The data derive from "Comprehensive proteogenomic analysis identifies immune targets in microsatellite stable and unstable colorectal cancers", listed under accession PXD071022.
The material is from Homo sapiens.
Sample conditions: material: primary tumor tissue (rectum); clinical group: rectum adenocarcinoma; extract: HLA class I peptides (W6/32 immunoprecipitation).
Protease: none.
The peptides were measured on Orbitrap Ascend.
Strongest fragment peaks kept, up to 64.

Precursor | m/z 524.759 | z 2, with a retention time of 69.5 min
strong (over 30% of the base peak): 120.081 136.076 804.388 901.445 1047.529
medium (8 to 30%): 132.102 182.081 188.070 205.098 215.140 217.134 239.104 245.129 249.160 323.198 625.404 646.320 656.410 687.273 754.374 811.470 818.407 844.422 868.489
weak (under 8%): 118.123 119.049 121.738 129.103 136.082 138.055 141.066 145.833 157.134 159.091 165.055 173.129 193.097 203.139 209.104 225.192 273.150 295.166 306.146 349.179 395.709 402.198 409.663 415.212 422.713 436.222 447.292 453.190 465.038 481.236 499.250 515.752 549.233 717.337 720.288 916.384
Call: FPSAKDPTW (confident, 99%)
Modified residues: none | Share of listed intensity explained: 38% | Bond coverage: 5 of 8 | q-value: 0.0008 | Protein: All-trans-retinol 13,14-reductase (RETSAT, Q6NUM9) | Protein's organism: Homo sapiens
Fragment assignments: 120.08 is imm F | 159.09 is imm W | 205.10 is y(1) | 217.13 is a(2) | 245.13 is b(2) | 306.15 is y(2) | 402.20 is internal SAKD | 422.71 is b(8)^2 | 499.25 is internal PSAKD | 515.75 is p-H2O^2 | 646.32 is b(6) | 804.39 is y(7) | 844.42 is b(8) | 901.45 is y(8)